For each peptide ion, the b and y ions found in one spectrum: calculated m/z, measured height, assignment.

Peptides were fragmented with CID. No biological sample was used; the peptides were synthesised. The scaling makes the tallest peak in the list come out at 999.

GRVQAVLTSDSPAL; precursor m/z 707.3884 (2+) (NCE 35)
- (641.841, 999) b13++
- (606.323, 775) b12++
- (1114.585, 775) b11+
- (611.362, 591) b6+
- (724.446, 489) b7+
- (690.330, 428) y7+
- (803.415, 428) y8+
- (825.494, 428) b8+
- (678.878, 387) y13++
- (300.192, 367) y3+
- (589.283, 224) y6+
- (1027.553, 204) b10+
- (387.224, 102) y4+
- (512.294, 102) b5+
- (557.796, 102) b11++
- (912.526, 102) b9+
- (441.257, 82) b4+
- (902.483, 82) y9+
- (502.251, 61) y5+
- (973.520, 61) y10+
- (313.198, 41) b3+
- (456.767, 41) b9++
- (1101.579, 20) y11+

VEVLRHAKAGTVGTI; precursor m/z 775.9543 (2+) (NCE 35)
- (631.372, 999) b12++
- (933.563, 749) b8+
- (661.899, 609) y13++
- (805.468, 609) b7+
- (710.407, 589) b14++
- (597.372, 380) b5+
- (1004.600, 380) b9+
- (659.883, 320) b13++
- (746.441, 280) y8+
- (734.431, 260) b6+
- (581.838, 180) b11++
- (954.537, 180) y10+
- (618.346, 140) y7+
- (1061.621, 130) b10+
- (817.478, 120) y9+
- (555.823, 100) y11++
- (1110.638, 80) y11+
- (547.309, 60) y6+
- (328.187, 50) b3+
- (612.365, 50) y12++
- (726.420, 50) y14++
- (1162.669, 50) b11+
- (229.118, 40) b2+
- (467.285, 40) b8++
- (502.804, 40) b9++
- (1223.722, 40) y12+
- (1261.738, 40) b12+
- (389.239, 20) y4+
- (441.271, 20) b4+
- (490.287, 20) y5+
- (531.314, 20) b10++
- (1322.790, 10) y13+

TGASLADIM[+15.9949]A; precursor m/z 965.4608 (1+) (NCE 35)
- (729.378, 999) b8+
- (616.294, 515) b7+
- (876.413, 454) b9+
- (536.238, 202) y5+
- (465.201, 131) y4+
- (649.323, 121) y6+
- (736.355, 121) y7+
- (501.267, 81) b6+
- (807.392, 61) y8+
- (350.174, 50) y3+
- (430.230, 40) b5+

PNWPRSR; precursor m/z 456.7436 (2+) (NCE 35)
- (212.103, 999) b2+
- (515.305, 888) y4+
- (351.196, 666) y5++
- (408.217, 611) y6++
- (398.182, 555) b3+
- (175.119, 389) y1+
- (738.368, 305) b6+
- (701.384, 278) y5+
- (418.252, 222) y3+
- (651.336, 194) b5+
- (262.151, 166) y2+
- (258.156, 139) y4++
- (815.427, 111) y6+
- (326.172, 83) b5++
- (495.235, 28) b4+

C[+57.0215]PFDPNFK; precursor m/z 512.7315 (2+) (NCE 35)
- (505.277, 999) y4+
- (520.186, 380) b4+
- (767.372, 290) y6+
- (432.716, 170) y7++
- (620.304, 170) y5+
- (405.159, 100) b3+
- (258.091, 60) b2+
- (864.425, 50) y7+
- (294.181, 40) y2+
- (878.350, 40) b7+
- (731.282, 30) b6+
- (384.190, 20) y6++
- (408.224, 10) y3+